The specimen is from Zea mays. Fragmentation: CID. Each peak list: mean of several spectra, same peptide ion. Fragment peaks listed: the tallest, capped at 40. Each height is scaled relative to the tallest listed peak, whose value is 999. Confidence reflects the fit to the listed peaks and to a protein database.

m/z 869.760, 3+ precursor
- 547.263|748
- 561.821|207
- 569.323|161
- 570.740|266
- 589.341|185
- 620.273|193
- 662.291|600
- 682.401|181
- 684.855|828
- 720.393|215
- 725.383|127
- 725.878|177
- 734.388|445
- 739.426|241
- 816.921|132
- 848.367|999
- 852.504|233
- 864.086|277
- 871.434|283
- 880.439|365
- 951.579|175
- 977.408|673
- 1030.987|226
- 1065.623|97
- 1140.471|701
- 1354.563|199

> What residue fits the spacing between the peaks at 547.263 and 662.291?
The step is 115.028; aspartate (D) has residue mass 115.027 and matches it.

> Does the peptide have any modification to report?
No, there is none to report.

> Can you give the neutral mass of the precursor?
A neutral mass of 2606.258 Da follows from (m/z − 1.00728) × 3.

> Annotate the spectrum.
ion	m/z
y_5	547.263
b_11++	561.821
b_5	569.323
y_9++	570.740
y_10++	620.273
y_6	662.291
b_6	682.401
b_13++	684.855
b_14-H2O++	725.383
b_14-NH3++	725.878
b_14++	734.388
b_7	739.426
y_7	848.367
b_8	852.504
b_16-H2O++	871.434
b_16++	880.439
b_9	951.579
y_8	977.408
b_18++	1030.987
b_10	1065.623
y_9	1140.471
y_11	1354.563

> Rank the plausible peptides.
1) TKPLEIGIVNGMDVYEWDPSTDK, probability 99%

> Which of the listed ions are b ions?
b5, b6, b7, b8, b9, b10, b11, b13, b14, b16 and b18.

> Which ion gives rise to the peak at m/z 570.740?
The ion observed at m/z 570.740 is y_9++. It represents the last 9 residues (YEWDPSTDK), charge 2+.